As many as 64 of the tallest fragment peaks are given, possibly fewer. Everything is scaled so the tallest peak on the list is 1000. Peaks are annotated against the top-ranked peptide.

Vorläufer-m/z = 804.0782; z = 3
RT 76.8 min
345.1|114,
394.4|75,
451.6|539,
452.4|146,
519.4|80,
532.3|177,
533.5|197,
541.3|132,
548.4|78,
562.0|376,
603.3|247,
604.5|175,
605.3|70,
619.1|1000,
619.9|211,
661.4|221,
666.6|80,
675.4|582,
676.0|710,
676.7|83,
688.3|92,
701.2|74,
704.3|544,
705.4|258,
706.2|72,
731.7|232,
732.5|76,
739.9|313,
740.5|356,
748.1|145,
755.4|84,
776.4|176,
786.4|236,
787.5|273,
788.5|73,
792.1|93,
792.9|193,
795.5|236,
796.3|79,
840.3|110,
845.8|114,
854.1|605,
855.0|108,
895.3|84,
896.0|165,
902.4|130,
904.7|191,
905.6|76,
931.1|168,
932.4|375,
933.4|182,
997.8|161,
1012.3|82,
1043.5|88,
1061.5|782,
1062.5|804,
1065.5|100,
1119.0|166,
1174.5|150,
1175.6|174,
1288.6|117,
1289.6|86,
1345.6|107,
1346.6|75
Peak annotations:
394.4 → b(4)²⁺
451.6 → b(5)²⁺
532.3 → y(4)
533.5 → b(6)²⁺
541.3 → b(2)
562.0 → b(7)²⁺
603.3 → y(5)
619.1 → b(8)²⁺
675.4 → b(9)²⁺
688.3 → b(3)
704.3 → y(6)
705.4 → y(6) isotope
739.9 → b(10)²⁺
786.4 → y(7)-NH3
787.5 → b(4)
788.5 → b(4) isotope
795.5 → b(11)-H2O²⁺
854.1 → b(12)²⁺
902.4 → b(5)
904.7 → b(13)²⁺
931.1 → b(14)-H2O²⁺
932.4 → y(8)
933.4 → y(8) isotope
997.8 → b(15)²⁺
1043.5 → y(9)-H2O
1061.5 → y(9)
1062.5 → b(16)²⁺
1065.5 → b(6)
1119.0 → b(17)²⁺
1174.5 → y(10)
1288.6 → y(11)
1289.6 → y(11) isotope
1345.6 → y(12)
1346.6 → y(12) isotope
Best hit: [+304.2071]-VHFVDYGNIEEVTADELR
Assignment confidence: high
Mods: a TMTpro tag on the N-terminus | Chemical formula: C101[13C]7H165N25[15N]2O35 | Theoretical neutral mass: 2409.2137 Da | Share of listed intensity explained: 68% | Cleavages seen: 15 of 17 | Protein's organism: Homo sapiens | Neutral mass: 2409.213 Da | Order taken from the database: V1-H2, E11-V12

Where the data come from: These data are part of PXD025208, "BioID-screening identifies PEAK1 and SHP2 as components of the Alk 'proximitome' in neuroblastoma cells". Derived from Homo sapiens. Sample details: strain: neuroblastoma cell line expressing inducible ALK-BirA*; material: cells; extract: streptavidin pull-down of biotinylated proteins. Cleavage enzyme: trypsin. The spectra come from Orbitrap Fusion Lumos, and fragmentation was by CID. Fragment tolerance: 0.5 m/z.